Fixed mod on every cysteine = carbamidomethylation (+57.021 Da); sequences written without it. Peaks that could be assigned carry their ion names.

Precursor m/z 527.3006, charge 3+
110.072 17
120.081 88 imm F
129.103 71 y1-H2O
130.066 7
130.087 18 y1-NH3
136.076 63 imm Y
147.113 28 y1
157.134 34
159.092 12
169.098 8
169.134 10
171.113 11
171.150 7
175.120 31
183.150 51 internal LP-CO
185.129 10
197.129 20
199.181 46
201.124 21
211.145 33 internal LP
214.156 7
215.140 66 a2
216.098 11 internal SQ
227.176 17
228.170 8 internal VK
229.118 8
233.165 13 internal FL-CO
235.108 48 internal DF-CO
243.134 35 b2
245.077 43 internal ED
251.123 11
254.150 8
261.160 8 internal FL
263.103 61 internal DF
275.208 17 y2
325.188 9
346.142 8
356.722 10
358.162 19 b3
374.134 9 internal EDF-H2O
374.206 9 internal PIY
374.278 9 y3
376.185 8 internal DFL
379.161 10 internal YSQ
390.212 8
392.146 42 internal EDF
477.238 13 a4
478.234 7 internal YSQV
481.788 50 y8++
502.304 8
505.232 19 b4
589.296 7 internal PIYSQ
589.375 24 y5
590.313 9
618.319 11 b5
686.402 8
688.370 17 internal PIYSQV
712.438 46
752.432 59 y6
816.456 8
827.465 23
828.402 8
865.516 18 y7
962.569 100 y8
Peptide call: IEDFLPIYSQVKK, confident
Elemental formula: C75H118N16O21; Theoretical neutral mass: 1578.8657 Da; Intensity explained: 72%; Neutral mass: 1578.880 Da; Order taken from the database: I1-E2, S9-Q10

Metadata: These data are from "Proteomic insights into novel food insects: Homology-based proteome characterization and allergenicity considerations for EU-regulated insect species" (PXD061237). Recorded for this sample: material: dried whole insect powder. The digest was prepared with trypsin. Instrument of acquisition: Q Exactive HF.